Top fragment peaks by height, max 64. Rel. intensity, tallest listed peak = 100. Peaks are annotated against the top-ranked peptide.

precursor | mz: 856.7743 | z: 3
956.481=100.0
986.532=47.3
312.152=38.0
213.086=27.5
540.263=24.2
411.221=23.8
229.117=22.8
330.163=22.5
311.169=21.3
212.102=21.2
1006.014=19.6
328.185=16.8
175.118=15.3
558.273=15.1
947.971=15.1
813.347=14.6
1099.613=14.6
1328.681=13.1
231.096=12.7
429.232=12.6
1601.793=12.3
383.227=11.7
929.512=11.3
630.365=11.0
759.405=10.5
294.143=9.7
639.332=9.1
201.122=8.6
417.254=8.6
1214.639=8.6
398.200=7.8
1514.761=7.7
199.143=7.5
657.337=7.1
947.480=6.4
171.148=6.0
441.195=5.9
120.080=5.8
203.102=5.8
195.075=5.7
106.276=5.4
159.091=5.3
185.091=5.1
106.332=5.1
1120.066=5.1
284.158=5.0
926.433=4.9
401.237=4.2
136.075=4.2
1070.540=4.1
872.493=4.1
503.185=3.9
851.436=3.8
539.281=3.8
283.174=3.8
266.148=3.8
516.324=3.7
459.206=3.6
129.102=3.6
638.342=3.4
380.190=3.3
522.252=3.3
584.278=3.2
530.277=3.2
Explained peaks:
y1 175.118
y2 417.254
y3 516.324
y4 630.365
y5 759.405
y6 872.493
y7 929.512
y8 986.532
y9 1099.613
y10 1214.639
y11 1328.681
y12 1514.761
y13 1601.793
y16++ 956.481
y17++ 1006.014
y18++ 1070.540
y19++ 1120.066
b2 231.096
b3 330.163
b4 429.232
b5 558.273
b6 657.337
y16-H2O++ 947.480
y16-NH3++ 947.971
b2-H2O 213.086
b3-H2O 312.152
b4-H2O 411.221
b5-H2O 540.263
b6-H2O 639.332
a2 203.102
a4 401.237
a5 530.277
int VV-CO 171.148
int VV 199.143
int TV 201.122
int PN 212.102
int VE 229.117
int VPN 311.169
int VVE 328.185
int PNVS 398.200
int SWND 503.185
int PNVSW 584.278
immonium W 159.091
Hits:
1. ETVVEVPNVSWNDIGGLENVK[GG]R	high
PTMs: a diglycine remnant of ubiquitin on K21
Monoisotopic mass: 2567.2980 Da
Error: +1.2 ppm
Neutral mass: 2567.301 Da

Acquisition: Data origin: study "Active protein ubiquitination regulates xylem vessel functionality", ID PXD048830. The analysed material came from Arabidopsis thaliana. Conditions of this sample: material: seedling; treatment: dexamethasone (DEX); dose: 10 uM; time: 6 h; medium: Murashige and Skoog medium; extract: ubiquitin remnant (K-ε-GG) peptide immunoprecipitation. The digesting enzyme was trypsin. Fragmentation was carried out by HCD, with Q Exactive Plus as the instrument.